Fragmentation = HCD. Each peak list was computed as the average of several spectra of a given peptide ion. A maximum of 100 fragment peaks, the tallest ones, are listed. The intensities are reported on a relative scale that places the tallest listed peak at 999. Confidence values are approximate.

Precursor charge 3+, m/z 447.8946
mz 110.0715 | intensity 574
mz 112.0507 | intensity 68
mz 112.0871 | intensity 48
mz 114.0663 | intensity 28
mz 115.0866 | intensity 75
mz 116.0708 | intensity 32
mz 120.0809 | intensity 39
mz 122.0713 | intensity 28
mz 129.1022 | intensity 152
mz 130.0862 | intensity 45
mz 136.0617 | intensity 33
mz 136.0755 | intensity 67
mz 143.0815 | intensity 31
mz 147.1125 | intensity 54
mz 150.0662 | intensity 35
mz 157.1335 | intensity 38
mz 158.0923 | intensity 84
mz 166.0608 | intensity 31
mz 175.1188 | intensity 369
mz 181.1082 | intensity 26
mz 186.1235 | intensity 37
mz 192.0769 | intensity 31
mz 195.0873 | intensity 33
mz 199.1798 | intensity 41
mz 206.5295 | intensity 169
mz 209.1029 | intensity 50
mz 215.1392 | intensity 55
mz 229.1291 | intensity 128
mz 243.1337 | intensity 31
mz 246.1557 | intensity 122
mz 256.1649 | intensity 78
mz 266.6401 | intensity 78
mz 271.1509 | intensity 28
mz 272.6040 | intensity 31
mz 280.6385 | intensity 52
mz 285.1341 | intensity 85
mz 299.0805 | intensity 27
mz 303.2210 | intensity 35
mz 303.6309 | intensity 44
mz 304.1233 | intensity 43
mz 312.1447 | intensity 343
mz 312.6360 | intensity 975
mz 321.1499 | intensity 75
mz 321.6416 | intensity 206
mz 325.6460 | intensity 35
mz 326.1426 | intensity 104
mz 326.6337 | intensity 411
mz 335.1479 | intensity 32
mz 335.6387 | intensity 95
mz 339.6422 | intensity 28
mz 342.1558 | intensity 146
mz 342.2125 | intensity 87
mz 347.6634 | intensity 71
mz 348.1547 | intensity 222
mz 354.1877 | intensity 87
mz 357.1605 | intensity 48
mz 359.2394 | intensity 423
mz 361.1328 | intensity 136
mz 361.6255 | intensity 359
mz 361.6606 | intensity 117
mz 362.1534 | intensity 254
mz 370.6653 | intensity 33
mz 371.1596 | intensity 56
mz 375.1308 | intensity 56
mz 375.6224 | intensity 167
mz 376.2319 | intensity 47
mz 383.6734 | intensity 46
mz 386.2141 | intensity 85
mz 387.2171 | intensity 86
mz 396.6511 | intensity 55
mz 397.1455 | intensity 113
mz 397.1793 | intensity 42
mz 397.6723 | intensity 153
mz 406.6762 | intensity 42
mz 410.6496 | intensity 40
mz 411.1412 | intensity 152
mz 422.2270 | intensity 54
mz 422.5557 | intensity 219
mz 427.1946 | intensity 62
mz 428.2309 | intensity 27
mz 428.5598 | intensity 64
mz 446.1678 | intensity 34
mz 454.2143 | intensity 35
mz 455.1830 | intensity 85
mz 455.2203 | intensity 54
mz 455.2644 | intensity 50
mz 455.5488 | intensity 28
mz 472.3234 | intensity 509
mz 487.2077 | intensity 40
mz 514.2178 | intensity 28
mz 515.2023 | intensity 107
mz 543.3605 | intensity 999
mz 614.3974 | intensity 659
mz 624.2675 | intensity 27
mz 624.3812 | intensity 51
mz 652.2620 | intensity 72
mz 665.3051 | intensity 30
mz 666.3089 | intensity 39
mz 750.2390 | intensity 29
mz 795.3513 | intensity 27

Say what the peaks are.
175.1188 y1 | 246.1557 y2 | 359.2394 y3 | 472.3234 y4 | 543.3605 y5 | 614.3974 y6 | 376.2319 y7++ | 271.1509 b3 | 158.0923 y1-NH3 | 229.1291 y2-NH3 | 342.2125 y3-NH3 | 256.1649 AAI internal | 110.0715 immonium H | 112.0871 immonium R-NH3

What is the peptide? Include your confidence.
1. GGRT[Carboxymethyl]C[Carboxymethyl]HAAIIAR | very strong